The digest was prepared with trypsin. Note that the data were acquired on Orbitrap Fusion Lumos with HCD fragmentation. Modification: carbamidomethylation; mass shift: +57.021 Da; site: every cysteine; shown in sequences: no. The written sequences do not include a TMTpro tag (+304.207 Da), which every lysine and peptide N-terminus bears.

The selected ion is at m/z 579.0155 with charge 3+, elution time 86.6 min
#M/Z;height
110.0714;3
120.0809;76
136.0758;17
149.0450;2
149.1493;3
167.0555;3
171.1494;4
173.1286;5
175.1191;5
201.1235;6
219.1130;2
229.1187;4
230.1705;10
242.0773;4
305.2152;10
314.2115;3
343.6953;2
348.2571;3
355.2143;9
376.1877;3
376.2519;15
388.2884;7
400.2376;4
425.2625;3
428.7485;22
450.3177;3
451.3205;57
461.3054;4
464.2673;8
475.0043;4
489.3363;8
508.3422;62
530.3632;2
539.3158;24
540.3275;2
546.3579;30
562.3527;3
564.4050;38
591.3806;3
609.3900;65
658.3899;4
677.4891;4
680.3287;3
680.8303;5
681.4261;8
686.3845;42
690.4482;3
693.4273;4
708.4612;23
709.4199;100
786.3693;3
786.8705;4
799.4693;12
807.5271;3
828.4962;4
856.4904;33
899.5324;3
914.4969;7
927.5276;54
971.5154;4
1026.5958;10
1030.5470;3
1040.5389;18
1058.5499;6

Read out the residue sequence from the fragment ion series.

Given a precursor m/z of 579.0155 and a charge of 3+, the neutral mass equals 1734.025 Da.

Start at 19.018 (water plus a proton) and follow the y series from the C-terminus:
y1 451.3205: +432.3027 = K(+304.21)
y2 564.4050: +113.0845 = L/I
y3 677.4891: +113.0841 = L/I
From the end of the y ladder to the whole peptide (MH+): 1057.54 = residues left unassigned

b-ion series, N-terminus onward, starting at 1.007 (a proton):
b1 376.2519: +375.2446 = A with the terminal +304.21
b2 539.3158: +163.0639 = Y
b3 686.3845: +147.0687 = F
b4 799.4693: +113.0848 = L/I
b5 914.4969: +115.0276 = D
b6 971.5154: +57.0185 = G
b7 1058.5499: +87.0345 = S
Last b ion to whole peptide (MH+, less water): 658.47 = residues left unassigned

The spectrum is assigned to AYFLDGSLLK, calculated mass 1734.021 Da. The masses do not tell L from I, so that choice is not read from the ladders.

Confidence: 99%
Fragment assignments: 120.0809 [imm(F)] | 136.0758 [imm(Y)] | 305.2152 [tag ion] | 348.2571 [a1] | 376.1877 [internal FLD] | 376.2519 [b1] | 451.3205 [y1] | 539.3158 [b2] | 564.4050 [y2] | 658.3899 [a3] | 677.4891 [y3] | 686.3845 [b3] | 799.4693 [b4] | 914.4969 [b5] | 971.5154 [b6] | 1040.5389 [b7-H2O] | 1058.5499 [b7]